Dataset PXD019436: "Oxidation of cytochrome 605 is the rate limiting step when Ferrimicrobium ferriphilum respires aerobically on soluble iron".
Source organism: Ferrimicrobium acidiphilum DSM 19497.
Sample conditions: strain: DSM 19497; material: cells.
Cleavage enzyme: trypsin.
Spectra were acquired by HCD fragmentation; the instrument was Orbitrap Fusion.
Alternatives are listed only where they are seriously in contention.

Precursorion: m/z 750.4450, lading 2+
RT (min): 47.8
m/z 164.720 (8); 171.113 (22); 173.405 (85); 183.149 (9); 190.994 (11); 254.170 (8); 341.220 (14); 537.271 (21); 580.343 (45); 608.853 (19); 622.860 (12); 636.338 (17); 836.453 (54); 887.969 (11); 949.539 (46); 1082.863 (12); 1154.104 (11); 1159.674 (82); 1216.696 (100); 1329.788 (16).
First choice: VALGPILSIVFENK
Est. probability: 99%
Modifications: none
Chemical formula: C71H118N16O19
Calculated monoisotopic mass: 1498.8759 Da
Matched intensity: 72%
Protein: DUF3501 family protein (FEAC_15370, A0A0D8FU05)
Precursor neutral mass: 1498.875 Da
What each peak is: [(1216.696, "y11+"), (1159.674, "y10+"), (836.453, "y7+"), (949.539, "y8+"), (580.343, "y10++"), (171.113, "b2+"), (537.271, "y4+"), (608.853, "y11++"), (636.338, "y5+"), (1329.788, "y12+"), (341.220, "b4+")]